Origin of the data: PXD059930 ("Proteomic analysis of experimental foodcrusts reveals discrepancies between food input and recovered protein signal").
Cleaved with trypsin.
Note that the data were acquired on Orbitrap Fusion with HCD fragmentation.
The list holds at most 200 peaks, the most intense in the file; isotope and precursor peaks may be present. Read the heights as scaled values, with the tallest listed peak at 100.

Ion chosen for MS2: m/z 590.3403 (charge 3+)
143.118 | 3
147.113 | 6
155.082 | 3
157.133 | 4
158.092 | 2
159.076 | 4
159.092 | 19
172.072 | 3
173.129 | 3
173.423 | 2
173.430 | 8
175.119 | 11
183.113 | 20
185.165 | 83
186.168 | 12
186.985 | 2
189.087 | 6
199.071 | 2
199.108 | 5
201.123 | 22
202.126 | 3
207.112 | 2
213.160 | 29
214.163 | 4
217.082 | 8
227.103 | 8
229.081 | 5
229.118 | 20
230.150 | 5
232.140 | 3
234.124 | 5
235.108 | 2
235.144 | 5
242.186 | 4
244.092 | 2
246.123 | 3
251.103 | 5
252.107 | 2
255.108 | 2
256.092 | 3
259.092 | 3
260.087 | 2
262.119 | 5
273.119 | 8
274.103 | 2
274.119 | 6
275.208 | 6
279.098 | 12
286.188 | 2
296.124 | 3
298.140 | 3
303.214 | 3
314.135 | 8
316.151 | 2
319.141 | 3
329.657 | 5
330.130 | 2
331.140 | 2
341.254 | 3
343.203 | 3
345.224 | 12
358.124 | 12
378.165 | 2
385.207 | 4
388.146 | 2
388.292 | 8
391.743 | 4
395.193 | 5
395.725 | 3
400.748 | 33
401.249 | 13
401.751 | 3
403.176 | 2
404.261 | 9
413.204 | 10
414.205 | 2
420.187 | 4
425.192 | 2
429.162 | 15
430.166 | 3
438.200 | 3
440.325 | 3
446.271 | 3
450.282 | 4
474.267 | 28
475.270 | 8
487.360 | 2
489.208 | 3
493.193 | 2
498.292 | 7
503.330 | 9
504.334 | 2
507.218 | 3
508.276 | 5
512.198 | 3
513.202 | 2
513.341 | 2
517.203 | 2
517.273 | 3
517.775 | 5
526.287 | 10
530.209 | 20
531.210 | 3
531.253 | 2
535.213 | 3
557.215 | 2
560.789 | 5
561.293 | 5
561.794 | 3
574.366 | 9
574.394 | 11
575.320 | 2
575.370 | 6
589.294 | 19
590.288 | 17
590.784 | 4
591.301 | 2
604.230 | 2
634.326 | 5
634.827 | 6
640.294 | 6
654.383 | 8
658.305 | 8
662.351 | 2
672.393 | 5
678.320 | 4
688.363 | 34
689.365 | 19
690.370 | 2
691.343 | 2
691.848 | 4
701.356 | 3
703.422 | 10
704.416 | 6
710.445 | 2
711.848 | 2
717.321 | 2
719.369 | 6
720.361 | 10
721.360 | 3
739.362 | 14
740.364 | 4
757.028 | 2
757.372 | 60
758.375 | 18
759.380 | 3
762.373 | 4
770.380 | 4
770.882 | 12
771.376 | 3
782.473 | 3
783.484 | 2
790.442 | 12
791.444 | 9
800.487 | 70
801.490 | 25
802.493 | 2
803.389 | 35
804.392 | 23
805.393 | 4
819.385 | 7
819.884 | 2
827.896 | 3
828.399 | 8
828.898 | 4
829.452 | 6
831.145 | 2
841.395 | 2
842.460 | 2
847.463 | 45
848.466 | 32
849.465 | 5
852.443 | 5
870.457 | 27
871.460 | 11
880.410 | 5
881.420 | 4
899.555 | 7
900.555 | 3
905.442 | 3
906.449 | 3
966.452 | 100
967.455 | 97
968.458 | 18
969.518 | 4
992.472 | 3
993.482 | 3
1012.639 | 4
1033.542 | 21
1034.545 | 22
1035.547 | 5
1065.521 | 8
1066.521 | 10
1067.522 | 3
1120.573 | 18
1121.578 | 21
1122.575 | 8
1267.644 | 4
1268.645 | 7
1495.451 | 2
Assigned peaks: 147.113 = y1, 275.208 = y2, 388.292 = y3, 487.360 = y4, 574.394 = y5, 800.487 = y7, 400.748 = y7^2, 899.555 = y8, 450.282 = y8^2, 1012.639 = y9, 229.081 = b2, 358.124 = b3, 429.162 = b4, 530.209 = b5, 658.305 = b6, 329.657 = b6^2, 757.372 = b7, 870.457 = b8, 969.518 = b9, 782.473 = y7-H2O, 391.743 = y7-H2O^2, 512.198 = b5-H2O, 640.294 = b6-H2O, 739.362 = b7-H2O, 852.443 = b8-H2O, 330.130 = a3, 842.460 = a8, 296.124 = int(PES-H2O), 298.140 = int(ESV-H2O), 314.135 = int(PES), 316.151 = int(ESV), 341.254 = int(KVI), 413.204 = int(VPES), 440.325 = int(KVIV), 526.287 = int(PESVL), 654.383 = int(PESVLK), 401.249 = y7^2 13C, 401.751 = y7^2 13C2, 414.205 = int(VPES) 13C, 430.166 = b4 13C, 513.202 = b5-H2O 13C, 531.210 = b5 13C, 740.364 = b7-H2O 13C, 758.375 = b7 13C, 759.380 = b7 13C2, 801.490 = y7 13C, 802.493 = y7 13C2, 871.460 = b8 13C, 900.555 = y8 13C
Proposed peptide: [+42.0106]-GEEATKVIVPESVLKK (almost certain)
Cleavages seen: 13 of 15
Protein match: Uncharacterized protein (BVRB_2g044840, A0A0J8BDD7)
Residues: 2-17
Measured neutral mass: 1767.999 Da
Residues the ladder does not order: G1-E2, P10-E11
Another precursor seems to contribute: LDTGNFSWGSEAVTRK, 3+, precursor 589.96. Ions: 229.118 = b2, 303.214 = y2, 404.261 = y3, 503.330 = y4, 574.366 = y5, 790.442 = y7, 847.463 = y8, 1033.542 = y9, 1120.573 = y10, 1267.644 = y11